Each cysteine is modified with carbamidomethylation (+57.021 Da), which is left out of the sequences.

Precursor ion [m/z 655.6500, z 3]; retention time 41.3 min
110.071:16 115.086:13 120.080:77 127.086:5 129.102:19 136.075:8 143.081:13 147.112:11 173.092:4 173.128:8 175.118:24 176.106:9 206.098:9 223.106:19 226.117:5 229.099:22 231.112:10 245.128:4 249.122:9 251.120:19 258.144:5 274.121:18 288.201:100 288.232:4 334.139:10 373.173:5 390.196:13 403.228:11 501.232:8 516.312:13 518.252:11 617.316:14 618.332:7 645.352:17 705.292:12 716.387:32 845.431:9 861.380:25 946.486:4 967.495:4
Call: GSIHSQSSSFTEAEIDIR via the M+1 peak (good)
Elemental formula: C82H130N24O32 | Intensity explained: 52% | Bond coverage: 9 of 17 | Protein: Protein MON2 homolog (MON2, Q7Z3U7) | Organism: Homo sapiens | Order not shown by the fragments: G1-I3, H4-F10
Ions assigned: 110.071 -> imm. H | 120.080 -> imm. F | 175.118 -> y1+ | 231.112 -> int FT-H2O | 249.122 -> int FT | 258.144 -> b3+ | 288.201 -> y2+ | 403.228 -> y3+ | 516.312 -> y4+ | 645.352 -> y5+ | 716.387 -> y6+ | 845.431 -> y7+ | 946.486 -> y8+

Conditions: Sample species: Homo sapiens. Proteins were proteolysed with trypsin. Fragmentation by HCD.